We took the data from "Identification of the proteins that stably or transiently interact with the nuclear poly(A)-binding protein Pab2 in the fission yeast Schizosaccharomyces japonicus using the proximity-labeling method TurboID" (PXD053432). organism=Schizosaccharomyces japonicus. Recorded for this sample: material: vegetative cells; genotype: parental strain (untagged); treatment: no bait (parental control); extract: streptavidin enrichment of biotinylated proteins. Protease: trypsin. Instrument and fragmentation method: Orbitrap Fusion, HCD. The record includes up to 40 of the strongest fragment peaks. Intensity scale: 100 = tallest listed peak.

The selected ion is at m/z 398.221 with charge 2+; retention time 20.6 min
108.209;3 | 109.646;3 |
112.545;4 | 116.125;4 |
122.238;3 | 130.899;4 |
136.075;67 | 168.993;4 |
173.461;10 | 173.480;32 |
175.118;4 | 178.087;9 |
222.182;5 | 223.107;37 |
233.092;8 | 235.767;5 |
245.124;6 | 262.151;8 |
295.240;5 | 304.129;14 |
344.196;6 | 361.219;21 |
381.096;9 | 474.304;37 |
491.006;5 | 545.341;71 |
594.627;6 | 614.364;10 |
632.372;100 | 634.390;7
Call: YSALVSR, probability 99%
Modified residues: none; Elemental formula: C35H58N10O11; Theoretical neutral mass: 794.4287 Da; Bonds covered: 6 of 6; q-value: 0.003; Protein's organism: Schizosaccharomyces japonicus
Peaks accounted for: 136.075 (imm Y), 175.118 (y1), 223.107 (a2), 233.092 (b2-H2O), 245.124 (y2-NH3), 262.151 (y2), 304.129 (b3-H2O), 344.196 (y3-NH3), 361.219 (y3), 474.304 (y4), 545.341 (y5), 614.364 (y6-H2O), 632.372 (y6)